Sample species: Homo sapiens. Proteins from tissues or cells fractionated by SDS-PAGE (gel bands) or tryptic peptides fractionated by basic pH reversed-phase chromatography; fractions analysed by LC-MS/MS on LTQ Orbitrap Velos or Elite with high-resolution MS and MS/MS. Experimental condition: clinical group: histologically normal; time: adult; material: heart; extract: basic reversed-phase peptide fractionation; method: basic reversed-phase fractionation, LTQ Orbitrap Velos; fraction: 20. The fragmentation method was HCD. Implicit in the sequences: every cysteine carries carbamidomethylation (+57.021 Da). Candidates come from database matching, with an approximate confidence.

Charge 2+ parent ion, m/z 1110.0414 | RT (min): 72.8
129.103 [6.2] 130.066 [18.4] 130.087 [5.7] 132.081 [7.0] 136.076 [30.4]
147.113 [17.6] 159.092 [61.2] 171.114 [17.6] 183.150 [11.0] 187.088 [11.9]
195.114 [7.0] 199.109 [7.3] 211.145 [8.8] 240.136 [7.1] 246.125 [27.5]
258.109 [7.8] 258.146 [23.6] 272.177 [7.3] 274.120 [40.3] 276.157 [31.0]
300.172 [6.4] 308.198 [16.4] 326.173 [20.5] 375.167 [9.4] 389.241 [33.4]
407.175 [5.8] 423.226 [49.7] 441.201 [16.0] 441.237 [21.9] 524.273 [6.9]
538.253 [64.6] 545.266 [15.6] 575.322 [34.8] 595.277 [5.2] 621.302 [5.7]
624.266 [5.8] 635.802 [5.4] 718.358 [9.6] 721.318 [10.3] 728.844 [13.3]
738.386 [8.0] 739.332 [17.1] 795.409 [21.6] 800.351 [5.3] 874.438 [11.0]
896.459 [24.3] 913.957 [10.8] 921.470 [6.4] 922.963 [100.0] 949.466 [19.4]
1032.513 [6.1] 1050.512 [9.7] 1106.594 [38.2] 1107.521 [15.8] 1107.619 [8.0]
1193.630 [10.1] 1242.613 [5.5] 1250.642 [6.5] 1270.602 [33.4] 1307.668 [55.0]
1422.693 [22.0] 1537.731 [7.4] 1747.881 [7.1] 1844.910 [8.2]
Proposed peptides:
1. SWTPPLDN[Deamidated]GGSPITGYWLEK 0.99
Modified residues: deamidation on N8
Monoisotopic mass: 2218.0583 Da
Error: +4.5 ppm
Share of listed intensity explained: 77%
From protein: Titin (TTN, Q8WZ42)
Residues: 16545-16564
Species: Homo sapiens
Labelled peaks: y1-H2O 129.103; y1-NH3 130.087; immonium Y 136.076; y1 147.113; immonium W 159.092; internal TP-CO 171.114; internal PL-CO 183.150; internal PP 195.114; internal TP 199.109; internal PL 211.145; a2 246.125; y2-H2O 258.146; internal WL-CO 272.177; b2 274.120; y2 276.157; internal WL 300.172; internal PPL 308.198; internal PLD 326.173; b3 375.167; y3 389.241; internal GYW 407.175; internal PPLD 423.226; internal PLDN[Deamidated] 441.201; internal PPLDN[Deamidated] 538.253; y4 575.322; internal PPLDN[Deamidated]G 595.277; internal PITGYW 718.358; y5 738.386; y6 795.409; y16^2+ 874.438; y7 896.459; y17-H2O^2+ 913.957; y17^2+ 922.963; y9 1106.594; y10 1193.630; y11 1250.642; y12 1307.668; y13 1422.693; y14 1537.731; y16 1747.881; y17 1844.910